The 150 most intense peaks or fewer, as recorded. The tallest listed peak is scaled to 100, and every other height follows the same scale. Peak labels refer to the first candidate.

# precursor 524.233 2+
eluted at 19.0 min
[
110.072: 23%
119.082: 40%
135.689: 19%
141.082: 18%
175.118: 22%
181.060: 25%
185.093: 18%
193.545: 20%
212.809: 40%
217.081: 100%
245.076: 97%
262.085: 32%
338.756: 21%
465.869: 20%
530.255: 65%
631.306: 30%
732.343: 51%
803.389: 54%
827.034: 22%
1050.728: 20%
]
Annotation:
* 175.118 = y1 +R
* 530.255 = y4 +PEE
* 631.306 = y5 +T
* 732.343 = y6 +T
* 803.389 = y7 +A
* 245.076 = b2 +DE
* 217.081 = a2
Proposed sequence: DEATTPEER
Confidence in the match: 99%
Modifications: none
Formula: C41H66N12O20
Calculated monoisotopic mass: 1046.4516 Da
Share of listed intensity explained: 57%
Measured neutral mass: 1046.451 Da
Residues the ladder does not order: D1-E2, P6-E8

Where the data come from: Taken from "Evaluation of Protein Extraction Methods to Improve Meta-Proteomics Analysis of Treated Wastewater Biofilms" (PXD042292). Protease used: trypsin. The instrument used was Q Exactive HF.